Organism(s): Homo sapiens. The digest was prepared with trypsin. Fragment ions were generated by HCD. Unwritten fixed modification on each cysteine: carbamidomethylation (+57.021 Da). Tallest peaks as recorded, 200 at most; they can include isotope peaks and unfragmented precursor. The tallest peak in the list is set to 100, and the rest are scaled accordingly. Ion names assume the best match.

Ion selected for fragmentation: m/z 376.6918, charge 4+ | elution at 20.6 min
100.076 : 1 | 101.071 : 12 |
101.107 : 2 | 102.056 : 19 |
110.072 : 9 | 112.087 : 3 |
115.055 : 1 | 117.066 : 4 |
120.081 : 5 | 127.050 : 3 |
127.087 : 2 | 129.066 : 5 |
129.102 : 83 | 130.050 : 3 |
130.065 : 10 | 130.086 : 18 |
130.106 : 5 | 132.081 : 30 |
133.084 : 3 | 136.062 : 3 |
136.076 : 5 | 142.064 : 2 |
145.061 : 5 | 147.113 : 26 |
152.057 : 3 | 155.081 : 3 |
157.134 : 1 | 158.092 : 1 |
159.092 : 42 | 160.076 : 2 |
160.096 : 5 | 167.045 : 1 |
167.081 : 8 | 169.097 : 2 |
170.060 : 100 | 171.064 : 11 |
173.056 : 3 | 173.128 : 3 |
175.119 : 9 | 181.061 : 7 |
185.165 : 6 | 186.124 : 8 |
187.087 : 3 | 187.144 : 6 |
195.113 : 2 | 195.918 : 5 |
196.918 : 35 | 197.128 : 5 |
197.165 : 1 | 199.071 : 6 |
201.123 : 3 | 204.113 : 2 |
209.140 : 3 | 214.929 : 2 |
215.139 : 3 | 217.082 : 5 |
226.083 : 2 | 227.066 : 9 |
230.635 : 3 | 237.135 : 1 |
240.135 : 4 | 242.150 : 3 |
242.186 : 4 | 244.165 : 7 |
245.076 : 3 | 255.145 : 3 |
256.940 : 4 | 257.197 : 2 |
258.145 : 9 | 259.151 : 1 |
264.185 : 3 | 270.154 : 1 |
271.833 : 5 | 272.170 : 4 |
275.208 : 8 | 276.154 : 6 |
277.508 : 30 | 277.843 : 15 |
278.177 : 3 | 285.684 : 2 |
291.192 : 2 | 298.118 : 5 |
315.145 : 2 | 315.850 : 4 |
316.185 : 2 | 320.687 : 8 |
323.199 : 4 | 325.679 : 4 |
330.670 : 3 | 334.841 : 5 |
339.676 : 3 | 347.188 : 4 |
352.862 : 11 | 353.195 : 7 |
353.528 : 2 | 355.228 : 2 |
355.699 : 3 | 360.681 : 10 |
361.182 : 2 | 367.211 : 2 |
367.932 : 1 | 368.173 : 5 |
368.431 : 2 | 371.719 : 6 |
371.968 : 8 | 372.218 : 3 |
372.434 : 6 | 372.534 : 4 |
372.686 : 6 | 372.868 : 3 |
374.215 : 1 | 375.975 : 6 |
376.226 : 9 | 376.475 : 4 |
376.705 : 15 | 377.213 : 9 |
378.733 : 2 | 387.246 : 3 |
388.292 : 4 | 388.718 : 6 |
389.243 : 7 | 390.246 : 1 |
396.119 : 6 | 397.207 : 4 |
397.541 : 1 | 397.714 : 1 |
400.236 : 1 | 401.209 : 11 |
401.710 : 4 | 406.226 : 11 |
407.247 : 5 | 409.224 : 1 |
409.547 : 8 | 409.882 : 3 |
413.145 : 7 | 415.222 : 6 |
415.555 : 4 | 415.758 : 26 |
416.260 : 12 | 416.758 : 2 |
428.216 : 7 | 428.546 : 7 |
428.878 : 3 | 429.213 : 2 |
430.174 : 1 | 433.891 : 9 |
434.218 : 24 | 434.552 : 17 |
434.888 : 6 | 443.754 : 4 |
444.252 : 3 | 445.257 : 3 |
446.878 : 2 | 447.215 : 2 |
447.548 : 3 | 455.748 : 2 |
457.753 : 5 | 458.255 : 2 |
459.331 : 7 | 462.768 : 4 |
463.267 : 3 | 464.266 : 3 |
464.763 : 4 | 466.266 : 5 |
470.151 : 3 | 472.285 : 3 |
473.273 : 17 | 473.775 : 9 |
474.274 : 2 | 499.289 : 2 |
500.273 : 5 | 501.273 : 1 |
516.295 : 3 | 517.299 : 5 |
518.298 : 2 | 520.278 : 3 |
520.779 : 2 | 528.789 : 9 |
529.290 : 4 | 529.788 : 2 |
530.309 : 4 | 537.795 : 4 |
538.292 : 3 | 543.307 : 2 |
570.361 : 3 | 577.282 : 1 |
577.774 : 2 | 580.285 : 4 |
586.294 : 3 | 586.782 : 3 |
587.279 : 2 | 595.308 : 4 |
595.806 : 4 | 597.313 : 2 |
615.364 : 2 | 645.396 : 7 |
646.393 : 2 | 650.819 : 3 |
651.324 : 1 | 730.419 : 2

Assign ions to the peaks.
ion	m/z
imm Q	101.071
imm K	101.107
imm E	102.056
y1-H2O	129.102
y1-NH3	130.086
y1	147.113
imm W	159.092
imm W isotope	160.096
y2-H2O	258.145
y2-H2O isotope	259.151
y2	276.154
y7+++	277.508
y7+++ isotope	277.843
y7+++ 2nd isotope	278.177
b2-NH3	298.118
b2	315.145
y8+++	315.850
y8+++ isotope	316.185
y5++	323.199
precursor-NH3++++	372.434
precursor-NH3++++ isotope	372.686
y6-NH3++	378.733
y6++	387.246
y3	389.243
y3 isotope	390.246
y10+++	397.207
y10+++ isotope	397.541
y7-NH3++	407.247
b3-NH3	413.145
y7++	415.758
y7++ isotope	416.260
y7++ 2nd isotope	416.758
b3	430.174
y8-H2O++	464.266
y8-NH3++	464.763
y8++	473.273
y8++ isotope	473.775
y8++ 2nd isotope	474.274
y4-H2O	499.289
y4-NH3	500.273
y4-NH3 isotope	501.273
y4	517.299
y4 isotope	518.298
y9-H2O++	528.789
y9-H2O++ isotope	529.290
y9-H2O++ 2nd isotope	529.788
y9++	537.795
y9++ isotope	538.292
y10++	595.308
y10++ isotope	595.806
y5	645.396
y11-NH3++	650.819
y11-NH3++ isotope	651.324

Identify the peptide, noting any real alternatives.
WQDEDGKKQLEK
ID confidence: 99%

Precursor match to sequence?
The theoretical value, m/z 376.6914, yields a relative error of +1.0 ppm.